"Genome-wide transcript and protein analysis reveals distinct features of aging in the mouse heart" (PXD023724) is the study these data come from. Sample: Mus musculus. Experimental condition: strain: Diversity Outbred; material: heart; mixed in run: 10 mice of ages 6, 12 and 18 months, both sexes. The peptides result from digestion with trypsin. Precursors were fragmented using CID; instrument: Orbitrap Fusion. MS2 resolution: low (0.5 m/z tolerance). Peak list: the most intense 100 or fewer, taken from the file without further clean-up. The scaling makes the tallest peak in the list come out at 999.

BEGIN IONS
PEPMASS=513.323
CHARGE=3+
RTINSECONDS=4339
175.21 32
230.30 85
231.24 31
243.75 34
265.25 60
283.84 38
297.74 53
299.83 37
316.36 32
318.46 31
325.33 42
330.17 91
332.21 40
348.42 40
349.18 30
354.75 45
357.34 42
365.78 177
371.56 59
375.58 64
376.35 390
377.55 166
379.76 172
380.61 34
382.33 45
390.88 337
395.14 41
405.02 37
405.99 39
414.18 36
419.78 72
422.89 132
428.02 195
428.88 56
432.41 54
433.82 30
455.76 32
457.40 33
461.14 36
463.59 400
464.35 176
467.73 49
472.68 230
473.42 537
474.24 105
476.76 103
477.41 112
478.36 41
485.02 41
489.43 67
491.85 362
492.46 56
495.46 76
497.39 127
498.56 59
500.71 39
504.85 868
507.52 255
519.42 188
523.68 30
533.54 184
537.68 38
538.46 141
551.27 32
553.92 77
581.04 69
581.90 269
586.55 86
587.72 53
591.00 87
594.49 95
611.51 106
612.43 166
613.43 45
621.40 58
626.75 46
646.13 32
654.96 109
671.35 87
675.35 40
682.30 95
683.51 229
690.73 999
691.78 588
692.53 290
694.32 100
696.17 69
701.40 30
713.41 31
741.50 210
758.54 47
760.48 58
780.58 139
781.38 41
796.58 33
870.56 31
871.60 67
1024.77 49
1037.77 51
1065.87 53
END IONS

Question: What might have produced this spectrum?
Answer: (+229.16)-GARPFPPLPK(+229.16)
Probability: 99%

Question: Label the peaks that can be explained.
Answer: 330.17 [a2]; 376.35 [y1]; 379.76 [b5^2]; 390.88 [y5^2]; 473.42 [y2]; 474.24 [y2+i]; 476.76 [b7^2]; 497.39 [b3-17]; 507.52 [p-18^3]; 533.54 [b8^2]; 581.90 [b9^2]; 586.55 [y3]; 591.00 [y8^2]; 594.49 [b4-17]; 611.51 [b4]; 683.51 [y4]; 758.54 [b5]; 780.58 [y5]; 1024.77 [y7]

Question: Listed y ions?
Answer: y1, y2, y3, y4, y5, y7 and y8.

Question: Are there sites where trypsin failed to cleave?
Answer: None were missed.